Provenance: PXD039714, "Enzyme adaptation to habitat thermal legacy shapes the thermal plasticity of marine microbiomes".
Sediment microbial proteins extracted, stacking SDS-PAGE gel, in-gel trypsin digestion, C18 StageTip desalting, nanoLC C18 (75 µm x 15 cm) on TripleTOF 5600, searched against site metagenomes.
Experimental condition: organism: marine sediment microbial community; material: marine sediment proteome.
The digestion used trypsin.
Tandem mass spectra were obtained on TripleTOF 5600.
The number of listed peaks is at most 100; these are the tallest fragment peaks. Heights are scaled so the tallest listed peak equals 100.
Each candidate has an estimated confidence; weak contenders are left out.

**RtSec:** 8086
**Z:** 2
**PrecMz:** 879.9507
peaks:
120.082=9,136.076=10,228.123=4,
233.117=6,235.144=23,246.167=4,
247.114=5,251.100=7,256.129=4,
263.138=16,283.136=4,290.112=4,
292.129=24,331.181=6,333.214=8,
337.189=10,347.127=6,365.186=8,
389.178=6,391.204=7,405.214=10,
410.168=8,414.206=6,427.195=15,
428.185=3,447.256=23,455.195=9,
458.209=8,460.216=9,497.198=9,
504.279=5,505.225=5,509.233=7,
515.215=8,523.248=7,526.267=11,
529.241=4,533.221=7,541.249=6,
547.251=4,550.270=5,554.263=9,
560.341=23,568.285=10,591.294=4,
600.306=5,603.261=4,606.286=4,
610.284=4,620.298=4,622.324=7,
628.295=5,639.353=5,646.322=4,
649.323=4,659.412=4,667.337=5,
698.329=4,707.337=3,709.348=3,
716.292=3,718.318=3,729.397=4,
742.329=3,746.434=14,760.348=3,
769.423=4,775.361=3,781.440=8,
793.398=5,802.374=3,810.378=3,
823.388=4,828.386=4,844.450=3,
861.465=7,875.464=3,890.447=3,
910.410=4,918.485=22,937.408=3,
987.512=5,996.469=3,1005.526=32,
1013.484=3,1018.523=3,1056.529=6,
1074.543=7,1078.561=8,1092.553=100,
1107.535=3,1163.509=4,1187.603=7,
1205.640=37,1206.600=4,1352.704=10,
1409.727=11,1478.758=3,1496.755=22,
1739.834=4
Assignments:
333.214 → y3 +SVK
447.256 → y4 +N
560.341 → y5 +I
659.412 → y6 +V
746.434 → y7 +S
861.465 → y8 +D
918.485 → y9 +G
1005.526 → y10 +S
1092.553 → y11 +S
1205.640 → y12 +L
1352.704 → y13 +F
1409.727 → y14 +G
1496.755 → y15 +S
263.138 → b2 +VY
554.263 → b5 +SGF
667.337 → b6 +L
844.450 → y8-17
987.512 → y10-18
1074.543 → y11-18
1478.758 → y15-18
389.178 → b4-18
649.323 → b6-18
823.388 → b8-18
235.144 → a2
526.267 → a5
639.353 → a6
251.100 → internal YS
292.129 → internal SGF
405.214 → internal SGFL
455.195 → internal YSGF
120.082 → imm. F
136.076 → imm. Y
Plausible peptides:
  VYSGFLSSGDSVINSVK (secure)
Modified residues: none
Chemical formula: C78H123N19O27
Theoretical neutral mass: 1757.8836 Da
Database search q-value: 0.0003
Order not fixed by the main ion series: V1-Y2, S15-K17